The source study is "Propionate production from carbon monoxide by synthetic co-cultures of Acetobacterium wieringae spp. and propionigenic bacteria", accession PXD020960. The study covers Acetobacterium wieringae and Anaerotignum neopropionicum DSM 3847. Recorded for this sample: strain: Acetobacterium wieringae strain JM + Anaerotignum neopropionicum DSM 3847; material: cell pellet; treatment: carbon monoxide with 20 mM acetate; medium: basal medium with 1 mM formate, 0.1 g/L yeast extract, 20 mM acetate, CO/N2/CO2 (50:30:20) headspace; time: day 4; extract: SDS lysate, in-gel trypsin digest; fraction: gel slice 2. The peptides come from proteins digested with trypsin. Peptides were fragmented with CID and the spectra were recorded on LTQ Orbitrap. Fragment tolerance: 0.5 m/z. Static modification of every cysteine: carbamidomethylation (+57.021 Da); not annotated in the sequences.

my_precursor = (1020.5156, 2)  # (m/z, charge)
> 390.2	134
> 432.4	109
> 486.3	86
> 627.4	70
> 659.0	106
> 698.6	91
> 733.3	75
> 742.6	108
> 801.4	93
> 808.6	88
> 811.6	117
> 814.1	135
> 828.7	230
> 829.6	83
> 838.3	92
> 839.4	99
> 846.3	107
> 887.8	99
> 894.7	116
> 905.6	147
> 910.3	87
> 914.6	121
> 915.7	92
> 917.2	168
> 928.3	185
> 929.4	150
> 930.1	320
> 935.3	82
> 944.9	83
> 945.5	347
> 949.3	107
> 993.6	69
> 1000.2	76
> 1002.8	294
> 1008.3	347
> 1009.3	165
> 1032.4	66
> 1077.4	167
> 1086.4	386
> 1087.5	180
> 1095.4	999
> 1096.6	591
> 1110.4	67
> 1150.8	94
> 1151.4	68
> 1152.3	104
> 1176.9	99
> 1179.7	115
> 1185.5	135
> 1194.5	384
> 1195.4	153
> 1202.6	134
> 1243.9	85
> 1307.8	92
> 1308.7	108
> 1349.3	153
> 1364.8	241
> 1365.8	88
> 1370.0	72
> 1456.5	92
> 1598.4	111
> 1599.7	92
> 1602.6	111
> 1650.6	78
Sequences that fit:
1. VLNDSFGLVSGLM(+15.99)TTVHAY, probability 99%
Elemental formula: C91H142N22O29S | Calculated mass: 2039.0034 Da | Matched intensity: 51% | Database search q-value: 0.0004 | Source protein: Glyceraldehyde-3-phosphate dehydrogenase (gap, A0A5D0WNV3) | Organism: Acetobacterium wieringae
Fragment ions: 390.2 (y3) | 733.3 (b7) | 838.3 (y7) | 846.3 (b8) | 914.6 (y17(2+)) | 928.3 (b9-NH3) | 930.1 (b18(2+)) | 945.5 (b9) | 1008.3 (y9) | 1009.3 (y9 iso1) | 1032.4 (b10) | 1077.4 (y10-H2O) | 1095.4 (y10) | 1096.6 (y10 iso1) | 1185.5 (b12-NH3) | 1194.5 (y11) | 1195.4 (y11 iso1) | 1202.6 (b12) | 1307.8 (y12) | 1364.8 (y13) | 1365.8 (y13 iso1) | 1650.6 (b16)